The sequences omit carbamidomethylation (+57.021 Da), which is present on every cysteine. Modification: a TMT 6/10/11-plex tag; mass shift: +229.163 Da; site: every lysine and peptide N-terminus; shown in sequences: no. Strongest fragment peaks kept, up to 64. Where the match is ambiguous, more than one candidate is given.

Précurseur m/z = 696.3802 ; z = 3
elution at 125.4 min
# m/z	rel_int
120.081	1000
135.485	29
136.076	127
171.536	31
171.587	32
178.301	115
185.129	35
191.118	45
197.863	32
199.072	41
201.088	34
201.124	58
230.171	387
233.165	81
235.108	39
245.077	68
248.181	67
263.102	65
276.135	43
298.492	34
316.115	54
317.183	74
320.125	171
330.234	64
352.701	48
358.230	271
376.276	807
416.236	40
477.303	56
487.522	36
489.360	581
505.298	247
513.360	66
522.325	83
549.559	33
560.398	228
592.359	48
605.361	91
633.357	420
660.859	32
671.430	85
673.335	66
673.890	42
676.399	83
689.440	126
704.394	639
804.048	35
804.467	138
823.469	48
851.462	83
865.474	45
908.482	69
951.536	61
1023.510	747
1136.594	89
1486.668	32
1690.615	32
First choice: QFQAFGDLFDEAIK
Estimated confidence: 99%
Modified residues: only the fixed ones
Calculated monoisotopic mass: 2086.1141 Da
Error: +2.2 ppm
Matched intensity: 83%
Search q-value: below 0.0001
Observed mass: 2086.119 Da
Fragment assignments: 376.28 [y1], 489.36 [y2], 560.40 [y3], 689.44 [y4], 804.47 [y5], 951.54 [y6], 358.23 [b1], 505.30 [b2], 633.36 [b3], 704.39 [b4], 851.46 [b5], 908.48 [b6], 1023.51 [b7], 1136.59 [b8], 671.43 [y4-H2O], 330.23 [a1], 477.30 [a2], 605.36 [a3], 676.40 [a4], 823.47 [a5], 185.13 [internal AI], 201.09 [internal EA], 235.11 [internal FD-CO], 245.08 [internal DE], 263.10 [internal FD], 276.14 [internal FQ], 316.12 [internal DEA], 320.13 [internal FGD], 120.08 [Imm-F], 230.17 [intact tag]

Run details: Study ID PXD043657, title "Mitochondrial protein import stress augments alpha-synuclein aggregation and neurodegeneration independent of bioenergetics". Derived from Mus musculus. The sample: material: spinal cord, Triton X-100 insoluble fraction; extract: 0.5% Triton X-100 insoluble fraction. Digestion enzyme: trypsin. Note that the instrument was Orbitrap Fusion Lumos.